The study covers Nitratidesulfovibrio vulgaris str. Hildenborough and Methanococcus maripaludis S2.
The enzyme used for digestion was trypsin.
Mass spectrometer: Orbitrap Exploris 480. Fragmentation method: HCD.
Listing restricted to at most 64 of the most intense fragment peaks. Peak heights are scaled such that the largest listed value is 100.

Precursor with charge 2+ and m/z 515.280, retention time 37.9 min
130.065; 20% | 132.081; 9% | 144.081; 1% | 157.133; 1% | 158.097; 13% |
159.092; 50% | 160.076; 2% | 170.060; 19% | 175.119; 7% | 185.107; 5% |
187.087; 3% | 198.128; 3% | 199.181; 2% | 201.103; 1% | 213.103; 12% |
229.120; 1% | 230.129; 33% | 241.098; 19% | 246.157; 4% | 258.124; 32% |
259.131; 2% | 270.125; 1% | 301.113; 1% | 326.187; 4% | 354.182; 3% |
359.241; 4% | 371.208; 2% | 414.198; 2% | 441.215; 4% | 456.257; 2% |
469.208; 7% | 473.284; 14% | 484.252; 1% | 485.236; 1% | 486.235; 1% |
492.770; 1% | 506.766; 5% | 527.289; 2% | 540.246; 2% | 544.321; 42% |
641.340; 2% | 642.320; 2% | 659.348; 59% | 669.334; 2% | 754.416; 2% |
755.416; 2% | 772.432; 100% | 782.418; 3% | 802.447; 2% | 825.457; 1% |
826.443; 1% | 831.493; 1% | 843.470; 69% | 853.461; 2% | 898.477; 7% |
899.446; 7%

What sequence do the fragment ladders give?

With m/z 515.280 and charge 2+, the precursor has a neutral mass of 1028.545 Da.

The y ions, taken from the C-terminus, build up from water plus a proton (19.018):
y1 175.119: +156.101 = R
y2 246.157: +71.038 = A
y3 359.241: +113.084 = L/I
y4 473.284: +114.043 = N
y5 544.321: +71.037 = A
y6 659.348: +115.027 = D
y7 772.432: +113.084 = L/I
y8 843.470: +71.038 = A
Last y ion to whole peptide (MH+): 186.08 = W

Beginning at a proton (1.007), read the b ions from the N-terminus:
b2 258.124: +257.117 = a mass that would fit A + W, or E + Q
b3 371.208: +113.084 = L/I
b4 486.235: +115.027 = D

The peptide WALDANLAR is the match, with a theoretical mass of 1028.540 Da. The mass differences alone cannot distinguish L from I.

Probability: 0.99
Peaks accounted for: {"y(1)": 175.119, "y(2)": 246.157, "y(3)": 359.241, "y(4)": 473.284, "y(5)": 544.321, "y(6)": 659.348, "y(7)": 772.432, "y(8)": 843.470, "b(2)": 258.124, "b(3)": 371.208, "b(4)": 486.235, "y(4)-NH3": 456.257, "y(5)-NH3": 527.289, "y(6)-H2O": 641.340, "y(6)-NH3": 642.320, "y(7)-H2O": 754.416, "y(8)-H2O": 825.457, "y(8)-NH3": 826.443, "a(2)": 230.129, "parent-NH3++": 506.766, "internal-LD": 229.120, "internal-DAN": 301.113, "internal-LDAN": 414.198, "imm. W": 159.092}